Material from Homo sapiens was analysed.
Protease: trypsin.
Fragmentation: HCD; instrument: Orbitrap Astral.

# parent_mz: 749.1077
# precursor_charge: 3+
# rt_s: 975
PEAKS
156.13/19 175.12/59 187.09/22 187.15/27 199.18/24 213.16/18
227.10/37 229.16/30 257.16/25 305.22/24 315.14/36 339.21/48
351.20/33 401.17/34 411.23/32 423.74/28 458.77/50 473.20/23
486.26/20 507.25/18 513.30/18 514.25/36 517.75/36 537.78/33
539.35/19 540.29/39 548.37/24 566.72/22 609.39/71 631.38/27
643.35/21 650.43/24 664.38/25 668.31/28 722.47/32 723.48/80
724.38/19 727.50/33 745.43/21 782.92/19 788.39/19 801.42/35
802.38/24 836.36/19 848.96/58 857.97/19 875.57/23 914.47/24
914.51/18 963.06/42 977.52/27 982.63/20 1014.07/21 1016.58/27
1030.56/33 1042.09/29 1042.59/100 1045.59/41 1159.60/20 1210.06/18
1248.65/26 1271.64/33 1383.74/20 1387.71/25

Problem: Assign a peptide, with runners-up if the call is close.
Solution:
* (tmtpro)-ILITIVEEVETLRQER	0.99

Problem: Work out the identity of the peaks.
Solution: 175.12 -> y_1 | 848.96 -> y_14-H2O^2 | 963.06 -> b_14-NH3^2 | 801.42 -> y_13^2 | 351.20 -> y_5^2 | 1030.56 -> y_8 | 727.50 -> b_4-H2O | 1387.71 -> y_11 | 914.47 -> y_7-NH3 | 1159.60 -> y_9 | 857.97 -> y_14^2 | 914.51 -> y_15^2

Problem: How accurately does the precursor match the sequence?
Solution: That is an error of -0.1 ppm, since the calculated m/z is 749.1077.

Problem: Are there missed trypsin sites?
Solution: Yes: after R13 (1 in all).